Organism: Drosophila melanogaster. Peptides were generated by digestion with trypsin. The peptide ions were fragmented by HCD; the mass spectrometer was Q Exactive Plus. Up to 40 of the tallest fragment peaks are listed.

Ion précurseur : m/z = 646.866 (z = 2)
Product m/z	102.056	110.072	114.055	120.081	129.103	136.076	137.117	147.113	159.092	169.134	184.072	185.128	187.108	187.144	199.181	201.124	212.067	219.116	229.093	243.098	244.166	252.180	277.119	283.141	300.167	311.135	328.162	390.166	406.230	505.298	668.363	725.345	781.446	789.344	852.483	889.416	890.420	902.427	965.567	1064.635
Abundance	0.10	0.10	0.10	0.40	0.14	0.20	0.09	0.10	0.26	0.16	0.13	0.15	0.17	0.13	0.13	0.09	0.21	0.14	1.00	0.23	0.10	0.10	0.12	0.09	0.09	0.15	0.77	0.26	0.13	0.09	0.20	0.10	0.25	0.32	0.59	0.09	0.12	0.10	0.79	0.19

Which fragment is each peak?
129.103 (y1-H2O) | 136.076 (imm Y) | 147.113 (y1) | 185.128 (int LA) | 201.124 (y2-NH3) | 212.067 (b2-NH3) | 229.093 (b2) | 300.167 (a3) | 311.135 (b3-NH3) | 328.162 (b3) | 406.230 (y4) | 505.298 (y5) | 668.363 (y6) | 781.446 (y7) | 852.483 (y8) | 965.567 (y9) | 1064.635 (y10)

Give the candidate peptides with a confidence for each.
1. NNVLALYVTSAK - near certain